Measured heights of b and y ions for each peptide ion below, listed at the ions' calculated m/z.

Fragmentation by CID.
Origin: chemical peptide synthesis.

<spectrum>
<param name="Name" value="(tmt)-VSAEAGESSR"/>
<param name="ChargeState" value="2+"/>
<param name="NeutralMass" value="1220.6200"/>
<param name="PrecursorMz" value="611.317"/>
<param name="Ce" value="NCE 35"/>
<mzs>175.119 262.151 329.239 349.183 416.271 478.226 487.308 535.247 606.284 616.350 687.387 735.327 744.409 806.364 873.452 893.396 960.484 1047.516</mzs>
<intensities>50 40 360 599 210 30 200 90 30 739 340 140 270 210 809 999 190 160</intensities>
<ann>"y_1" "y_2" "b_1" "y_3" "b_2" "y_4" "b_3" "y_5" "y_6" "b_4" "b_5" "y_7" "b_6" "y_8" "b_7" "y_9" "b_8" "b_9"</ann>
</spectrum>

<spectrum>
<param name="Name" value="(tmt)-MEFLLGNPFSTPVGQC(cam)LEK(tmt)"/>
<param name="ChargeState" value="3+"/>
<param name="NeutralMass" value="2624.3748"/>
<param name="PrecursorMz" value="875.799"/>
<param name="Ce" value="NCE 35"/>
<mzs>361.211 376.276 389.720 482.260 490.253 505.318 531.794 580.321 618.402 630.845 637.322 674.361 747.895 750.406 778.433 796.421 853.443 863.490 881.953 906.492 920.511 938.495 963.513 995.037 1034.554 1062.582 1068.572 1131.607 1133.093 1159.634 1260.682 1278.675 1347.714 1365.707 1466.755 1494.782 1591.835 1662.876 1719.898</mzs>
<intensities>10 340 20 80 50 200 10 879 200 180 80 350 40 190 360 519 380 729 20 150 80 50 410 40 769 90 60 30 10 999 130 170 80 120 280 10 20 60 20</intensities>
<ann>"b_1" "y_1" "y_4^2+" "y_6^2+" "b_2" "y_2" "y_7^2+" "y_8^2+" "y_3" "y_9^2+" "b_3" "y_10^2+" "y_11^2+" "b_4" "y_4" "y_12^2+" "y_13^2+" "b_5" "y_14^2+" "y_5" "b_6" "y_15^2+" "y_6" "y_16^2+" "b_7" "y_7" "y_17^2+" "b_8" "y_18^2+" "y_8" "y_9" "b_9" "y_10" "b_10" "b_11" "y_11" "y_12" "b_13" "b_14"</ann>
</spectrum>

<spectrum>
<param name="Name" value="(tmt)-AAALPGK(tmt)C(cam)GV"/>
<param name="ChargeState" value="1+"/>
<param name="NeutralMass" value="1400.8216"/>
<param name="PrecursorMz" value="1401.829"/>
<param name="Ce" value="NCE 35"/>
<mzs>443.282 556.366 692.396 710.440 749.418 846.471 959.555 1030.592 1067.698 1101.629 1227.728 1284.750</mzs>
<intensities>50 110 40 10 30 999 150 100 190 130 90 70</intensities>
<ann>"b_3" "b_4" "y_4" "b_6" "y_5" "y_6" "y_7" "y_8" "b_7" "y_9" "b_8" "b_9"</ann>
</spectrum>

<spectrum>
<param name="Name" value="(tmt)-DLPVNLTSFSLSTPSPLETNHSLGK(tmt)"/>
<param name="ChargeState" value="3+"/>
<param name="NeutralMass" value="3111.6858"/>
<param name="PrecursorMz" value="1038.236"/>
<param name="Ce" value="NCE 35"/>
<mzs>345.197 376.276 385.740 433.297 442.761 458.281 493.285 546.381 555.334 557.806 614.348 633.413 654.402 662.875 706.391 754.917 768.445 770.472 805.441 848.957 881.529 884.515 905.499 949.015 982.577 985.563 1022.549 1066.065 1069.609 1114.605 1116.589 1173.131 1216.677 1227.689 1240.647 1279.687 1284.163 1303.710 1324.742 1328.213 1340.705 1369.216 1384.755 1411.774 1416.794 1503.826 1508.827 1604.873 1609.875 1696.907 1701.926 1788.958 1897.023</mzs>
<intensities>166 259 19 185 37 204 37 148 74 74 74 296 407 240 130 833 611 259 278 314 426 240 185 222 500 407 130 74 148 148 74 55 166 55 166 37 74 166 351 130 130 92 92 111 130 130 999 148 92 148 55 37 19</intensities>
<ann>"b_1" "y_1" "y_5^2+" "y_2" "y_6^2+" "b_2" "y_7^2+" "y_3" "b_3" "y_8^2+" "y_9^2+" "y_4" "b_4" "y_10^2+" "y_11^2+" "y_12^2+" "b_5" "y_5" "y_13^2+" "y_14^2+" "b_6" "y_6" "y_15^2+" "y_16^2+" "b_7" "y_7" "y_17^2+" "y_18^2+" "b_8" "y_8" "y_19^2+" "y_20^2+" "b_9" "y_9" "b_21^2+" "y_22^2+" "b_22^2+" "b_10" "y_10" "y_23^2+" "b_23^2+" "b_24^2+" "y_24^2+" "y_11" "b_11" "b_12" "y_12" "b_13" "y_13" "y_14" "b_14" "b_15" "y_16"</ann>
</spectrum>

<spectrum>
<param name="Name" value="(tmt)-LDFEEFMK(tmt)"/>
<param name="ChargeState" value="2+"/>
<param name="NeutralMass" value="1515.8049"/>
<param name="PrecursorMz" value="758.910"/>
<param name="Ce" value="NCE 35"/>
<mzs>343.254 376.276 458.281 507.316 605.350 654.385 734.392 783.427 863.435 912.470 1010.503 1059.538 1141.544 1174.565</mzs>
<intensities>170 260 859 220 140 440 390 330 410 240 230 999 190 410</intensities>
<ann>"b_1" "y_1" "b_2" "y_2" "b_3" "y_3" "b_4" "y_4" "b_5" "y_5" "b_6" "y_6" "b_7" "y_7"</ann>
</spectrum>

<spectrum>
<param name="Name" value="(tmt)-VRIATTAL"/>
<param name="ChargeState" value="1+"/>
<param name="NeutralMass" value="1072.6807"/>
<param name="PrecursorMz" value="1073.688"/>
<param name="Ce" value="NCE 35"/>
<mzs>329.239 485.340 598.424 669.461 745.457 770.509 871.556 942.593</mzs>
<intensities>50 290 90 100 160 90 220 999</intensities>
<ann>"b_1" "b_2" "b_3" "b_4" "y_7" "b_5" "b_6" "b_7"</ann>
</spectrum>

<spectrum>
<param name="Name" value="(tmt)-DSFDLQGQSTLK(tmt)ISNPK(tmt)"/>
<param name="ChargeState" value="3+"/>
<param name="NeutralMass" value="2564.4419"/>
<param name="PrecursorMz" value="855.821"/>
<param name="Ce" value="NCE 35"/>
<mzs>345.197 376.276 432.229 473.328 572.876 579.298 587.371 629.418 674.403 679.942 694.325 723.458 787.488 807.409 815.998 880.028 889.988 935.467 936.570 946.530 990.046 992.489 994.083 1047.068 1067.617 1095.594 1111.133 1120.547 1144.745 1207.579 1257.829 1308.627 1358.877 1421.711 1445.909 1630.989</mzs>
<intensities>150 130 60 589 110 80 100 100 390 110 909 170 360 210 420 140 729 220 999 390 230 70 100 809 110 50 360 100 130 100 40 30 30 60 30 10</intensities>
<ann>"b_1" "y_1" "b_2" "y_2" "y_6^2+" "b_3" "y_3" "y_7^2+" "y_4" "y_8^2+" "b_4" "y_9^2+" "y_5" "b_5" "y_11^2+" "y_12^2+" "b_12^2+" "b_6" "y_13^2+" "b_13^2+" "b_14^2+" "b_7" "y_14^2+" "b_15^2+" "y_15^2+" "b_16^2+" "y_16^2+" "b_8" "y_6" "b_9" "y_7" "b_10" "y_8" "b_11" "y_9" "y_11"</ann>
</spectrum>

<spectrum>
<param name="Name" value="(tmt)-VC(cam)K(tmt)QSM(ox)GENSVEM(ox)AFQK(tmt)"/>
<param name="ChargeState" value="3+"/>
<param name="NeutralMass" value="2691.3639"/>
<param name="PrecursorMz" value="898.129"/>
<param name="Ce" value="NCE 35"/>
<mzs>376.276 504.334 651.403 697.862 722.440 754.884 798.400 816.384 847.934 869.475 912.455 985.973 998.518 1021.492 1095.026</mzs>
<intensities>285 285 428 285 428 143 428 285 428 999 428 143 285 285 285</intensities>
<ann>"y_1" "y_2" "y_3" "b_8^2+" "y_4" "b_9^2+" "b_10^2+" "y_12^2+" "b_11^2+" "y_5" "b_12^2+" "b_13^2+" "y_6" "b_14^2+" "b_15^2+"</ann>
</spectrum>

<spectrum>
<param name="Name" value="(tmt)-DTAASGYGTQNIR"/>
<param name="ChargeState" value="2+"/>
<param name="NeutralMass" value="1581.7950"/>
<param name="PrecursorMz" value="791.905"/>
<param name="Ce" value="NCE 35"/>
<mzs>288.203 344.690 345.197 402.246 446.245 517.282 530.305 588.319 619.810 631.352 675.351 688.374 732.373 851.437 895.436 908.458 952.457 995.490 1053.505 1066.528 1137.565 1181.564 1238.612 1295.607 1408.691</mzs>
<intensities>40 40 679 170 370 669 70 779 10 140 450 410 380 220 559 579 250 809 190 729 539 180 999 280 300</intensities>
<ann>"y_2" "y_6^2+" "b_1" "y_3" "b_2" "b_3" "y_4" "b_4" "y_12^2+" "y_5" "b_5" "y_6" "b_6" "y_7" "b_7" "y_8" "b_8" "y_9" "b_9" "y_10" "y_11" "b_10" "y_12" "b_11" "b_12"</ann>
</spectrum>

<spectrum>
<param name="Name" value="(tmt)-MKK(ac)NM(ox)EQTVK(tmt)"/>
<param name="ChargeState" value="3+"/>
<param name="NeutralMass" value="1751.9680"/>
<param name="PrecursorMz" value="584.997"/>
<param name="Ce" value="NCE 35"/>
<mzs>288.700 330.209 352.729 376.276 387.231 417.250 460.748 475.344 489.306 490.768 525.270 547.789 576.392 589.299 632.842 639.823 659.411 689.357 696.890 704.450 773.454 833.493 920.490 980.528 1049.532</mzs>
<intensities>10 40 10 919 60 30 330 649 190 120 569 160 999 50 110 380 190 320 40 320 160 170 60 20 60</intensities>
<ann>"y_3^2+" "b_3^2+" "y_4^2+" "y_1" "b_4^2+" "y_5^2+" "b_5^2+" "y_2" "b_2" "y_6^2+" "b_6^2+" "y_7^2+" "y_3" "b_7^2+" "y_8^2+" "b_8^2+" "b_3" "b_9^2+" "y_9^2+" "y_4" "b_4" "y_5" "b_5" "y_6" "b_6"</ann>
</spectrum>